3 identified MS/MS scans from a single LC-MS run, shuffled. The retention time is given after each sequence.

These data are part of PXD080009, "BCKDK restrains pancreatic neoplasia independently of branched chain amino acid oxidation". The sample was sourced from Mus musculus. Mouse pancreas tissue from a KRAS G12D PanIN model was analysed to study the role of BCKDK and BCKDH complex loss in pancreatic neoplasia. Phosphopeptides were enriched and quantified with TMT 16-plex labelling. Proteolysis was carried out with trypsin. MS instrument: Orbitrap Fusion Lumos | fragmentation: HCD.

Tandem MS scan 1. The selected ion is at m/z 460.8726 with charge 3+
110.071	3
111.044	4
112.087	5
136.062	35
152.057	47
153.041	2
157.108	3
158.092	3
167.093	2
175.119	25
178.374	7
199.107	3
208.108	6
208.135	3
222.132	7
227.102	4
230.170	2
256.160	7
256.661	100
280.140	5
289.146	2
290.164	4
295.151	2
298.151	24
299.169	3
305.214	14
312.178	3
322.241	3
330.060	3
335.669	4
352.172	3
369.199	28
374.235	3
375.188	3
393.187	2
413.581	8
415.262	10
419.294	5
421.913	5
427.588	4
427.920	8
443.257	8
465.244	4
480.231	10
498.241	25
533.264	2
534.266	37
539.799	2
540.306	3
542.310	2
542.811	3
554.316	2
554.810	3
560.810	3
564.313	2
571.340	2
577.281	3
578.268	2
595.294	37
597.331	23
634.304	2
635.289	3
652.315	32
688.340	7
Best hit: (+304.21)-C(+57.02)S(+79.97)PGPEGHR
Confidence: 99%
Peak assignments: 110.071: H immonium, 112.087: R-NH3 immonium, 157.108: y(1)-H2O, 158.092: y(1)-NH3, 175.119: y(1), 199.107: int(PE-CO), 227.102: int(PE), 289.146: y(5)-H2O++, 295.151: y(2)-NH3, 298.151: y(5)++, 305.214: cleaved tag, 312.178: y(2), 352.172: y(3)-NH3, 369.199: y(3), 375.188: y(7)++, 465.244: b(1), 480.231: y(4)-H2O, 498.241: y(4), 534.266: b(2)-H3PO4, 577.281: y(5)-H2O, 578.268: y(5)-NH3, 595.294: y(5), 634.304: y(6)-H2O, 635.289: y(6)-NH3, 652.315: y(6), 688.340: b(4)-H3PO4
Recorded at 21.5 min

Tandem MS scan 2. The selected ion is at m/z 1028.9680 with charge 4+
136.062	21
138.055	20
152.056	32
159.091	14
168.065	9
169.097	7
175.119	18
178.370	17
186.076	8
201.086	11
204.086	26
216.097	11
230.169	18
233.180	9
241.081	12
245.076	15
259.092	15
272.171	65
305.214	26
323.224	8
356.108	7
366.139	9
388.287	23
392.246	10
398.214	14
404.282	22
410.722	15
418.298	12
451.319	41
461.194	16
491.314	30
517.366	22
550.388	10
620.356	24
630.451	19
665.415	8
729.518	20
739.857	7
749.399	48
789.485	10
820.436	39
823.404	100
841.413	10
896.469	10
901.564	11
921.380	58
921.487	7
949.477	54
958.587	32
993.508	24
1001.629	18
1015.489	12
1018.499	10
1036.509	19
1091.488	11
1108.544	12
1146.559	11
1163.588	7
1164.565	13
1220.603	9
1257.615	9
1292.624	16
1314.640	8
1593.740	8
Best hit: (+304.21)-VSEEAESQQWDTSK(+304.21)GDQVS(+79.97)QNGLPAEQGS(+79.97)PR
Confidence: 85%
Also possible: (+304.21)-VSEEAESQQWDTS(+79.97)K(+304.21)GDQVSQNGLPAEQGS(+79.97)PR (10%)
These differ only in where the modification sits.
Peak assignments under the best match: 159.091: W immonium, 169.097: int(PA), 175.119: y(1), 201.086: int(EA), 216.097: int(SQ), 241.081: int(EE-H2O), 259.092: int(EE), 272.171: y(2), 305.214: cleaved tag, 398.214: y(4)-H3PO4, 404.282: b(1), 461.194: y(8)++, 491.314: b(2), 620.356: b(3), 749.399: b(4), 820.436: b(5), 823.404: y(8)-H3PO4, 921.380: y(8), 921.487: a(6), 949.477: b(6), 993.508: y(10)-H3PO4, 1018.499: b(7)-H2O, 1036.509: b(7), 1091.488: y(10), 1146.559: b(8)-H2O, 1164.565: b(8), 1257.615: b(17)++, 1292.624: b(9), 1593.740: b(11)
Recorded at 95.8 min

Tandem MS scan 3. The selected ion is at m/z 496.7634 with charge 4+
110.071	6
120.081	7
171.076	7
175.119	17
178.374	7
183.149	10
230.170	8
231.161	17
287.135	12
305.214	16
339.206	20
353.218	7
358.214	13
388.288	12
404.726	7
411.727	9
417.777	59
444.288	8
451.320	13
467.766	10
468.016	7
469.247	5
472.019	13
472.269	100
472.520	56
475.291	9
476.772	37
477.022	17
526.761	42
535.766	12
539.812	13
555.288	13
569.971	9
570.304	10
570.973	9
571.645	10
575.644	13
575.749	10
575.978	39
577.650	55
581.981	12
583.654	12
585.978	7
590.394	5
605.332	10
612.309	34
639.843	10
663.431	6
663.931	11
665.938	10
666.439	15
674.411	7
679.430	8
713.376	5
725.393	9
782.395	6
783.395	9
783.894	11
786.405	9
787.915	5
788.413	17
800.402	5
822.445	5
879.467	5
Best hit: (+304.21)-RFS(+79.97)MEDLNK(+304.21)R
Confidence: 99%
Peak assignments: 120.081: F immonium, 175.119: y(1), 231.161: b(1)++, 305.214: cleaved tag, 339.206: b(3)-H3PO4++, 404.726: b(4)-H3PO4++, 417.777: y(4)++, 469.247: b(5)-H3PO4++, 472.269: parent-H3PO4++++, 472.520: parent-H3PO4++++ isotope, 475.291: y(5)++, 526.761: b(6)-H3PO4++, 539.812: y(6)++, 575.749: b(6)++, 590.394: y(2)-NH3, 605.332: y(7)++, 639.843: y(8)-H3PO4++, 713.376: y(9)-H3PO4++
Recorded at 83.3 min